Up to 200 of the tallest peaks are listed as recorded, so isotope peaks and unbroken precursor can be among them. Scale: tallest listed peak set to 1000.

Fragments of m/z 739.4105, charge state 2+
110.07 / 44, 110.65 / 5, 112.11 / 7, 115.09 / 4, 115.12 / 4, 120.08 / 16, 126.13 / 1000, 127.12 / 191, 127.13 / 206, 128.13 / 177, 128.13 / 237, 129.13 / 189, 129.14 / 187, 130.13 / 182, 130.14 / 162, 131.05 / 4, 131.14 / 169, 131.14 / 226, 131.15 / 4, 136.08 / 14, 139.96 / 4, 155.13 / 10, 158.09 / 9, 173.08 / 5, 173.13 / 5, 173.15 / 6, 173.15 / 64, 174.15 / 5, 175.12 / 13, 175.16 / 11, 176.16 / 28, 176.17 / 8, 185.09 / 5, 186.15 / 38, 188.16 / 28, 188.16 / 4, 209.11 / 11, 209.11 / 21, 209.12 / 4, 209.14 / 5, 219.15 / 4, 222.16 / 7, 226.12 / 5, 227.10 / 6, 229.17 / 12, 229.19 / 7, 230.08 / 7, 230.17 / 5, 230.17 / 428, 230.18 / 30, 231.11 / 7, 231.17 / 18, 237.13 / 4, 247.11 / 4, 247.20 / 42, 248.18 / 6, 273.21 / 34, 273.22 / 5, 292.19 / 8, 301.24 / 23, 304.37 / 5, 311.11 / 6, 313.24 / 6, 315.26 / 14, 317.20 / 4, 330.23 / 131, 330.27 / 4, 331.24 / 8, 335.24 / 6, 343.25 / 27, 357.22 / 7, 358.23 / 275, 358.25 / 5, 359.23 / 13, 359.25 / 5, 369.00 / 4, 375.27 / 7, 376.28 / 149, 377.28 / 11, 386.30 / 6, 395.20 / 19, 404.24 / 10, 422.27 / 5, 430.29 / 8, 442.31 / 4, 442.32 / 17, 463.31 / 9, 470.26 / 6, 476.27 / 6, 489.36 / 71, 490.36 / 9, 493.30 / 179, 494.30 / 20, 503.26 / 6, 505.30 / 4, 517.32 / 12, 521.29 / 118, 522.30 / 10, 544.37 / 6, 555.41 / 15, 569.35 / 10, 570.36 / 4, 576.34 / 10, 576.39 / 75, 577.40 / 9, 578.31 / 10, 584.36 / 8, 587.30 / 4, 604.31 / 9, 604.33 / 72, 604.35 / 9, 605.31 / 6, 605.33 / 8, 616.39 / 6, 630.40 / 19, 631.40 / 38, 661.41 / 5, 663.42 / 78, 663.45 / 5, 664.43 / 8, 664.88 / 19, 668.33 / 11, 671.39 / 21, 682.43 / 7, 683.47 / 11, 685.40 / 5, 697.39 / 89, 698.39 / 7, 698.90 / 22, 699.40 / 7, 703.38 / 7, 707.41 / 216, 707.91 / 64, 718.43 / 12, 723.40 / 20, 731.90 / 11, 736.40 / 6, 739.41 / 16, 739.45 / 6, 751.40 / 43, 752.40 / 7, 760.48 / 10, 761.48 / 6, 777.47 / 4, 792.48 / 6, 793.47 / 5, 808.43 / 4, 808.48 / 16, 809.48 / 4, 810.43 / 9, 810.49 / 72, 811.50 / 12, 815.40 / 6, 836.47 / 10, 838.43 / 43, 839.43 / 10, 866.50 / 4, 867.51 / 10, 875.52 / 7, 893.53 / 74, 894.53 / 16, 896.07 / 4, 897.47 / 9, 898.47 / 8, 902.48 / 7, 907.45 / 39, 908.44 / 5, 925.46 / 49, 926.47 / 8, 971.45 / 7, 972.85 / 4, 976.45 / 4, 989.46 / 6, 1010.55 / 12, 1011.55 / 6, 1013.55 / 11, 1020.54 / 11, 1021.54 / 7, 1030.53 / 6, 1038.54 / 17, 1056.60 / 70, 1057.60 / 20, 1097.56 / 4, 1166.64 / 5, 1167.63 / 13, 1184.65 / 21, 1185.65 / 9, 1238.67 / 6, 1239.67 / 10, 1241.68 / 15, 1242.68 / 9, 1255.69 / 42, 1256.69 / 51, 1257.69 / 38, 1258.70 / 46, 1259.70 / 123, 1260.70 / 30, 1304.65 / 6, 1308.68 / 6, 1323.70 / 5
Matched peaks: 376.28 is y1, 489.36 is y2, 576.39 is y3, 663.42 is y4, 810.49 is y5, 358.23 is b1, 521.29 is b2, 668.33 is b3, 815.40 is b4, 989.46 is b6, 359.25 is y1-NH3, 792.48 is y5-H2O, 793.47 is y5-NH3, 893.53 is y6-CH4SO, 470.26 is y6-H2O++, 1056.60 is y7-CH4SO, 604.33 is b3-CH4SO, 751.40 is b4-CH4SO, 838.43 is b5-CH4SO, 925.46 is b6-CH4SO, 971.45 is b6-H2O, 1038.54 is b7-CH4SO, 330.23 is a1, 493.30 is a2, 707.41 is precursor-CH4SO++, 739.41 is precursor++, 120.08 is immonium F, 136.08 is immonium Y, 230.17 is intact tag, 126.13 is reporter, 127.12 is reporter, 127.13 is reporter, 128.13 is reporter, 128.13 is reporter, 129.13 is reporter, 129.14 is reporter, 130.13 is reporter, 130.14 is reporter, 131.14 is reporter, 131.14 is reporter, 131.15 is reporter, 231.17 is intact tag isotope, 331.24 is a1 isotope, 359.23 is b1 isotope, 377.28 is y1 isotope, 490.36 is y2 isotope, 494.30 is a2 isotope, 522.30 is b2 isotope, 577.40 is y3 isotope, 605.33 is b3-CH4SO isotope, 664.43 is y4 isotope, 707.91 is precursor-CH4SO++ isotope, 752.40 is b4-CH4SO isotope, 811.50 is y5 isotope, 839.43 is b5-CH4SO isotope, 894.53 is y6-CH4SO isotope, 926.47 is b6-CH4SO isotope, 1057.60 is y7-CH4SO isotope
Call: (tmt)-QYM(ox)FSSLK(tmt)
Estimated probability: 0.99
Modified residues: a TMT 6/10/11-plex tag on the N-terminus, oxidation on M3 and a TMT 6/10/11-plex tag on K8
Error: +0.8 ppm
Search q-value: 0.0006
Organism: Homo sapiens
Further peaks fit a co-eluting peptide: (tmt)-IPEINSSDMSAHVTSPSGR/3 at m/z 738.71, with 175.12 is y1, 503.26 is y5, 569.35 is b3, 604.31 is y6, 682.43 is b4, 703.38 is y7

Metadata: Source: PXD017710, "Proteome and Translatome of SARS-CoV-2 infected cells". The specimen is from Homo sapiens. For digestion, trypsin was used. Peptides were fragmented with HCD and the spectra were recorded on Q Exactive HF.